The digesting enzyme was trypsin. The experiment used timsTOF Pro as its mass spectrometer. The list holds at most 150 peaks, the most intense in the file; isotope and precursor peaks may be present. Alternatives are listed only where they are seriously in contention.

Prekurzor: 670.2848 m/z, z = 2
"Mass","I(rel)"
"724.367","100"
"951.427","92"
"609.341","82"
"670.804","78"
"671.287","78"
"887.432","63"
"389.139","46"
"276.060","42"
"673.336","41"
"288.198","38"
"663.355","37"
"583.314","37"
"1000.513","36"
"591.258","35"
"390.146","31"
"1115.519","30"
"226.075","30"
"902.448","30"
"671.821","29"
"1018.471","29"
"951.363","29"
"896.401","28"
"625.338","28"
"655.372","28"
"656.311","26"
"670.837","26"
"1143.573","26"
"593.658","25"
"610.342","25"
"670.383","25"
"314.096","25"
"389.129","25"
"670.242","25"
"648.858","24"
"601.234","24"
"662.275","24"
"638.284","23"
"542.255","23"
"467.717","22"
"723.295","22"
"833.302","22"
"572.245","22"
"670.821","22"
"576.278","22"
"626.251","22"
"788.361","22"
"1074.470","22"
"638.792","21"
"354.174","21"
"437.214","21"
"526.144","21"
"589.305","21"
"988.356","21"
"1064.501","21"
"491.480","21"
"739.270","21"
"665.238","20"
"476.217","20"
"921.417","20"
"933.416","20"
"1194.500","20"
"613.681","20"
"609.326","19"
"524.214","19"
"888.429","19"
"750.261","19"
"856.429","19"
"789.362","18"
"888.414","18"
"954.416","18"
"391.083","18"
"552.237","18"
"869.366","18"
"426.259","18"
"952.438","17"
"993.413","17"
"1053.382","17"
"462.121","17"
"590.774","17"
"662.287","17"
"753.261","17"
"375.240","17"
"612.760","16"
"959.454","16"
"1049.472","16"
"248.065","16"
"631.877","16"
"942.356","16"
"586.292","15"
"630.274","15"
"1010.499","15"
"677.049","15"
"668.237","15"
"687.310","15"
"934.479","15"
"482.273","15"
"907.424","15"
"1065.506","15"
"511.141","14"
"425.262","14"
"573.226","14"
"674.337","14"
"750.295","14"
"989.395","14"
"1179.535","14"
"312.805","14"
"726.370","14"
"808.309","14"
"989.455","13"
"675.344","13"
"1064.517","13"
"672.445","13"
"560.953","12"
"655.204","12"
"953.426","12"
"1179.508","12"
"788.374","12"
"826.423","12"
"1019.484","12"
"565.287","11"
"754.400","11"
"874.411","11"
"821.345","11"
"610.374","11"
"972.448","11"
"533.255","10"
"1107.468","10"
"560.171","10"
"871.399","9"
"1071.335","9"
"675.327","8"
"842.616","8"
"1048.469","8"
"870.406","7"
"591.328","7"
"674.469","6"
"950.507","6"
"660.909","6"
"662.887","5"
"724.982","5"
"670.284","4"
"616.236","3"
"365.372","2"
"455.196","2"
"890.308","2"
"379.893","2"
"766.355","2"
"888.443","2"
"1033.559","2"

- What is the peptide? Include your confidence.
  C[Carbamidomethyl]DIYDTM[Oxidation]HLR
Match confidence: 99%
Close rivals: nothing close

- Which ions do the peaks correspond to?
  288.20 y2, 425.26 y3, 673.34 y5, 788.36 y6, 951.43 y7, 476.22 y7++, 1064.52 y8, 1179.54 y9, 276.06 b2, 389.14 b3, 609.34 y5-CH4SO, 656.31 y5-NH3, 724.37 y6-CH4SO, 887.43 y7-CH4SO, 933.42 y7-H2O, 467.72 y7-NH3++, 1000.51 y8-CH4SO, 750.26 b6-H2O, 248.07 a2, 638.28 precursor-CH4SO++, 670.28 precursor++, 610.34 y5-CH4SO isotope, 674.34 y5 isotope, 789.36 y6 isotope, 888.43 y7-CH4SO isotope, 888.44 y7-CH4SO isotope, 952.44 y7 isotope

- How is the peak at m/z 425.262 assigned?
  m/z 425.262, ion y3, the last 3 residues (HLR), charge 1+.

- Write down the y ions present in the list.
  y2, y3, y5, y6, y7, y8 and y9.